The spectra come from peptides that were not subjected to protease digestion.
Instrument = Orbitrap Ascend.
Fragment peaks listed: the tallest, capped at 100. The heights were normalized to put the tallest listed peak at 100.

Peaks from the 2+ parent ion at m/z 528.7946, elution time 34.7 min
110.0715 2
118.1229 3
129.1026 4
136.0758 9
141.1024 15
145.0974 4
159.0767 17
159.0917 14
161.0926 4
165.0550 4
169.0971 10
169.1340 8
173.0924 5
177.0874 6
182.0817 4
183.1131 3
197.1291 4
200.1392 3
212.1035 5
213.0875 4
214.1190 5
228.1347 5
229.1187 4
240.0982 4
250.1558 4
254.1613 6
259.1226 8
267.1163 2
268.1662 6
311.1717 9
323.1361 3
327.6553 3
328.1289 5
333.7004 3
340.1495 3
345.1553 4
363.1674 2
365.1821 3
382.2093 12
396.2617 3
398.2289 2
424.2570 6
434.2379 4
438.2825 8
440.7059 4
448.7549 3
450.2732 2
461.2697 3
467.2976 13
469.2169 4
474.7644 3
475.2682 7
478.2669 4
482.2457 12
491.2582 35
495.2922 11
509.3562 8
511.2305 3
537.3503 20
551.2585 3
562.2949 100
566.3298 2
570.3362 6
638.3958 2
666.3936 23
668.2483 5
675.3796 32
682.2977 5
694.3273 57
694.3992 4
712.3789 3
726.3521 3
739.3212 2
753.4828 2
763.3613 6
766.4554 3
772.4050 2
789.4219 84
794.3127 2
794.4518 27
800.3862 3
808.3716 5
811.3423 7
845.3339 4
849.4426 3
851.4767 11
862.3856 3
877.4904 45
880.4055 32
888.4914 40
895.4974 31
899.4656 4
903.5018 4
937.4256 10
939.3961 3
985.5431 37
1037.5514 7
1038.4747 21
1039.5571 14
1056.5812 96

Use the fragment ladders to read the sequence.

The precursor appears at m/z 528.7946 with charge 2+; its neutral mass is 1055.575 Da.

y ladder, starting at 19.018 for water plus a proton, read from the C-terminus:
y(n) 434.2379: +415.2201 = a gap of unknown composition
y(n) 491.2582: +57.0203 = G
y(n) 562.2949: +71.0367 = A
y(n) 675.3796: +113.0847 = L/I
y(n) 789.4219: +114.0423 = N
y(n) 888.4914: +99.0695 = V
y(n) 985.5431: +97.0517 = P
Delta (MH+ - last y): 71.04 = A

b series, N-terminal end first, starting from the mass of a proton (1.007):
b2 169.0971: +168.0898 = tentatively A + P, order unknown
b3 268.1662: +99.0691 = V
b4 382.2093: +114.0431 = N
b5 495.2922: +113.0829 = L/I
b6 566.3298: +71.0376 = A

Partial sequence: APVNLAG(415.2201 Da). Each L may be isoleucine.

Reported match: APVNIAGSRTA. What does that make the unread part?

The gap of 415.2201 is SRTA, calculated 415.218.
Its calculated mass is 1055.572 Da, and the precursor gives 1055.575.

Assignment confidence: confident, 99%
What each peak is: 141.1024 a(2); 169.0971 b(2); 173.0924 y(2)-H2O; 250.1558 b(3)-H2O; 268.1662 b(3); 311.1717 PVN internal; 365.1821 b(4)-NH3; 382.2093 b(4); 424.2570 PVNI internal; 434.2379 y(4); 467.2976 a(5); 475.2682 b(10)-H2O++; 478.2669 b(5)-NH3; 491.2582 y(5); 495.2922 b(5); 562.2949 y(6); 566.3298 b(6); 675.3796 y(7); 789.4219 y(8); 888.4914 y(9); 985.5431 y(10); 1056.5812 precursor
Another precursor seems to contribute: RPALVEQTAA, charge 2, m/z 528.30; its peaks: 161.0926 y(2); 254.1613 b(2); 438.2825 b(4); 537.3503 b(5); 666.3936 b(6); 794.4518 b(7); 895.4974 b(8)